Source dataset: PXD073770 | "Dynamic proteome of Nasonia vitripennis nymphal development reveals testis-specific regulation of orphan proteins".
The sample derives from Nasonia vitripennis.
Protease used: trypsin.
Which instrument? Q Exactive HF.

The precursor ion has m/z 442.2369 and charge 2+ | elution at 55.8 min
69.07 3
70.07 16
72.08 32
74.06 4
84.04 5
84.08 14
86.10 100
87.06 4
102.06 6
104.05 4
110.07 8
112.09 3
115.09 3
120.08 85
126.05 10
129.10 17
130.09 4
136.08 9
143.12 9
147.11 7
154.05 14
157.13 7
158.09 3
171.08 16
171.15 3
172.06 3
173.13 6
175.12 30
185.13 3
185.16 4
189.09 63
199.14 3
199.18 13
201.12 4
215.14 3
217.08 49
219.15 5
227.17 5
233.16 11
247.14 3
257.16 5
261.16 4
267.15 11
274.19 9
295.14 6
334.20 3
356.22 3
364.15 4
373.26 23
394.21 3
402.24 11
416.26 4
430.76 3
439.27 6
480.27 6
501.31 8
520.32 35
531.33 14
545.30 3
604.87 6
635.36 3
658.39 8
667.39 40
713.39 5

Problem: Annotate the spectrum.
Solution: 175.12 [y1 +R], 274.19 [y2 +V], 373.26 [y3 +V], 520.32 [y4 +F], 667.39 [y5 +F], 334.20 [y5 2+], 217.08 [b2 +SE], 364.15 [b3 +F], 158.09 [y1-NH3], 257.16 [y2-NH3], 189.09 [a2], 171.15 [internal-VV-CO], 199.14 [internal-VV], 219.15 [internal-FV-CO], 247.14 [internal-FV], 267.15 [internal-FF-CO], 295.14 [internal-FF], 394.21 [internal-FFV], 72.08 [immonium V], 84.04 [immonium E-H2O], 102.06 [immonium E], 112.09 [immonium R-NH3], 120.08 [immonium F]

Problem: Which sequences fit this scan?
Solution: SEFFVVR
Match probability: 0.99

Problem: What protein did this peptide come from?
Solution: Sorting nexin (100119290, A0A7M7IQ87), residues 65 to 71.

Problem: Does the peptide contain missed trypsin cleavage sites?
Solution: It has none.